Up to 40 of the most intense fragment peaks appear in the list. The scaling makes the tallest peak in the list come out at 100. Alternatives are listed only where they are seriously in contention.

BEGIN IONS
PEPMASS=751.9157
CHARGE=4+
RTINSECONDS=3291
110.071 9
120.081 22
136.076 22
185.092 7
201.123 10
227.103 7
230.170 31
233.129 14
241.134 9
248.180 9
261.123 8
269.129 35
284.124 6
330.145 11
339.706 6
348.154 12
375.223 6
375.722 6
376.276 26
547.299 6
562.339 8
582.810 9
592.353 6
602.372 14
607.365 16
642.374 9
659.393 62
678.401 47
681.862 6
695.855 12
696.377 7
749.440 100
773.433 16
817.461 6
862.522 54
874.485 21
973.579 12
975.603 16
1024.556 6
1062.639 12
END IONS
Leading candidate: [TMT6plex]-YTIAALLSPYSYSTTAVVTNPK[TMT6plex]E[Carbamidomethyl] (tentative)
Assignments:
ion	m/z
immonium Y	136.076
SP internal	185.092
LS internal	201.123
tag ion	230.170
PY-CO internal	233.129
PY internal	261.123
SPY-H2O internal	330.145
SPY internal	348.154
y2	562.339
b3	607.365
y3-NH3	642.374
y3	659.393
b4	678.401
b5	749.440
y4	773.433
b6	862.522
y5	874.485
b7	975.603
b8	1062.639

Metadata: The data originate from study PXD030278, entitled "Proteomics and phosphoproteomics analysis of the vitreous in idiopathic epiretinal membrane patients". The analysed material came from Homo sapiens. Vitreous lysed with protease and phosphatase inhibitors, acetone-precipitated, trypsin-digested, TMT-labelled, high-pH RP fractionated into 9 fractions, IMAC phosphopeptide enrichment; nanoLC-MS/MS on Orbitrap Exploris 480 with FAIMS, DDA HCD. Experimental condition: material: vitreous humor. Digestion: trypsin. Spectra were recorded on Orbitrap Exploris 480 using HCD fragmentation.